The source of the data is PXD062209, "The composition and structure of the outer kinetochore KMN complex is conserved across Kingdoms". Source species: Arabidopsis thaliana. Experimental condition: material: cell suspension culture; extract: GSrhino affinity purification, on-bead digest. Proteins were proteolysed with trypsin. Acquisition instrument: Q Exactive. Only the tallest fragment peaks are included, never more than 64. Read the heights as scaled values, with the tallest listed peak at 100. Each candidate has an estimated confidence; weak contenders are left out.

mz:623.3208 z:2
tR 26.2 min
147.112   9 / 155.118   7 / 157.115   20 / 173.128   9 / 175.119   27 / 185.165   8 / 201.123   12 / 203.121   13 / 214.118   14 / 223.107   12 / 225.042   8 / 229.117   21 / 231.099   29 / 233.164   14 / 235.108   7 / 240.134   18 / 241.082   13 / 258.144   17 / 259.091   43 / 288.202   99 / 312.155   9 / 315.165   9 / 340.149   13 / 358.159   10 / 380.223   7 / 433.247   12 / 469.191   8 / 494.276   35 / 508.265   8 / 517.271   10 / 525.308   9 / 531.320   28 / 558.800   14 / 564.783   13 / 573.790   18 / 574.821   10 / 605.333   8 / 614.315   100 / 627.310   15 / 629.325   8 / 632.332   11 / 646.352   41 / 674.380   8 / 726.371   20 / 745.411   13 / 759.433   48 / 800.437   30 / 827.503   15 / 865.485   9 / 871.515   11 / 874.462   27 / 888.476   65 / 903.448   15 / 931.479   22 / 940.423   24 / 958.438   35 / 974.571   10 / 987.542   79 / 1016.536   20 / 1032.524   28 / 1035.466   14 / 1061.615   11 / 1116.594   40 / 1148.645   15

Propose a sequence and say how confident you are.
EEVEIDKDLR, probability 0.99

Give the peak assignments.
y1: 175.12
y2: 288.20
y4: 531.32
y5: 646.35
y6: 759.43
y6^2: 380.22
y7: 888.48
y8: 987.54
y8^2: 494.28
y9: 1116.59
y9^2: 558.80
b2: 259.09
b3: 358.16
b8: 958.44
y5-17: 629.33
y5-17^2: 315.17
b2-18: 241.08
b3-18: 340.15
b4-18: 469.19
b8-18: 940.42
a2: 231.10
parent-18^2: 614.32
internal-EV-28: 201.12
internal-EV: 229.12

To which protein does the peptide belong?
Mediator-associated protein 3 (At5g42060, Q9FHX8), residues 7 to 16; it is shared, with other genes numbering 1.

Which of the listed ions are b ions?
b2, b3 and b8.